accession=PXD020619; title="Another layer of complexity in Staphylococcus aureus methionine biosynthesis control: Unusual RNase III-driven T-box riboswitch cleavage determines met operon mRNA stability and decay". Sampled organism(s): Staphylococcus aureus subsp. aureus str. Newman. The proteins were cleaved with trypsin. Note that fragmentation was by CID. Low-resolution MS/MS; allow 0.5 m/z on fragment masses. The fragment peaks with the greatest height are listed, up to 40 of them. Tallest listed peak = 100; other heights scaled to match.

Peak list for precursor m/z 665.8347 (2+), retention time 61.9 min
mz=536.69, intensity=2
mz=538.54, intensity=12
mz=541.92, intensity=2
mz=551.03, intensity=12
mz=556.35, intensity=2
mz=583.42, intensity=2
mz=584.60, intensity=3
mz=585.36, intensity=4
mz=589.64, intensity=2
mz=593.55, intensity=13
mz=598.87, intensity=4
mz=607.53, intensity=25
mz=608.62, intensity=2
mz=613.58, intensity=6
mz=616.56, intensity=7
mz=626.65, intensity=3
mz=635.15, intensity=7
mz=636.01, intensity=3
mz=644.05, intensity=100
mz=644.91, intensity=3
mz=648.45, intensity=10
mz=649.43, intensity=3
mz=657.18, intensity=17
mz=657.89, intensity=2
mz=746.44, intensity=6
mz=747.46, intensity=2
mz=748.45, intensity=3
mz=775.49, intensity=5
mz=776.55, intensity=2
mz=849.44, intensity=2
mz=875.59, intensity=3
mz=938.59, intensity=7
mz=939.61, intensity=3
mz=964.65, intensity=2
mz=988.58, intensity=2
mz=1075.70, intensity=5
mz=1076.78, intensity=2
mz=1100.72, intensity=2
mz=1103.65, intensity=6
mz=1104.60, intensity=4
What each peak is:
parent-H2O^2+	657.18
y9^2+	538.54
y8	938.59
y9	1075.70
y7	775.49
y8 isotope	939.61
y9 isotope	1076.78
b4	556.35
y7 isotope	776.55
Proposed sequence: [Delta:H(2)C(2)]-TQHYSVEEAIK
Confidence: high
Modifications: an acetaldehyde adduct on the N-terminus
Theoretical neutral mass: 1329.6565 Da
Precursor error: -1.2 ppm
Organism: Staphylococcus aureus
Precursor neutral mass: 1329.655 Da